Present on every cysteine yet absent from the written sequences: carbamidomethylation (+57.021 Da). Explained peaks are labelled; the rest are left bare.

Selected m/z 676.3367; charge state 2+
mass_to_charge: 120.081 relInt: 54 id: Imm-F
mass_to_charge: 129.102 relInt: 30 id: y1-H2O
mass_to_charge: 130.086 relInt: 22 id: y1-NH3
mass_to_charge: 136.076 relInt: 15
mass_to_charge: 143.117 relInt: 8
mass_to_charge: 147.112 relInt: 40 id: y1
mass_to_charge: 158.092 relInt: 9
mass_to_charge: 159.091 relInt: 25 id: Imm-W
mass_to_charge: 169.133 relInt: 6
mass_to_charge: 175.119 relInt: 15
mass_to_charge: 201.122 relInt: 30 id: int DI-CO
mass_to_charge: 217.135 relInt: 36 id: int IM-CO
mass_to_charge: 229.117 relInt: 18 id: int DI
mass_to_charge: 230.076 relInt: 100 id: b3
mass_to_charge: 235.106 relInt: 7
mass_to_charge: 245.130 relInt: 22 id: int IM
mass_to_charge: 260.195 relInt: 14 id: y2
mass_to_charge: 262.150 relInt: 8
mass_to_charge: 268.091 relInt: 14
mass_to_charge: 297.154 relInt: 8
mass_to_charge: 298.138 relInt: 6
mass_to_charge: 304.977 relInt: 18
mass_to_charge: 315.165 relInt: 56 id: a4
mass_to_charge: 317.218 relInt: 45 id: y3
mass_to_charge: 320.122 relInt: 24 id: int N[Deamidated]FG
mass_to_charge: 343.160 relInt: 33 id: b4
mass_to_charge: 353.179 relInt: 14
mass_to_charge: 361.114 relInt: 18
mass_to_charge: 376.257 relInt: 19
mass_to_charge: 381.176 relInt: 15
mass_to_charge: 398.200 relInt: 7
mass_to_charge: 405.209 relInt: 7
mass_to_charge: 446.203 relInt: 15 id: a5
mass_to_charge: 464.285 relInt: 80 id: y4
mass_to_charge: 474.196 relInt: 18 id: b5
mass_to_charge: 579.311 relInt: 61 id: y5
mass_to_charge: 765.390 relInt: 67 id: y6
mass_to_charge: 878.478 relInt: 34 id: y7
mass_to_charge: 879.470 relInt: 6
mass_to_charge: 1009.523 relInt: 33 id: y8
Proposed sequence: GGDIMIWN[Deamidated]FGIK (confident)
Formula: C63H94N14O17S
Precursor error: -4.0 ppm
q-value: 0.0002
Source protein: DNA damage-binding protein 2 (Ddb2, Q99J79)
Protein positions: 133-144
Measured neutral mass: 1350.659 Da
Residues the ladder does not order: G1-D3

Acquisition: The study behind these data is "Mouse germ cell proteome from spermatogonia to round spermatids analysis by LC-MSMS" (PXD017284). Species: Mus musculus. The sample: material: male germ cells; fraction: fraction 3. Proteolysis was carried out with trypsin. Tandem mass spectra were obtained on Q Exactive HF by means of HCD fragmentation.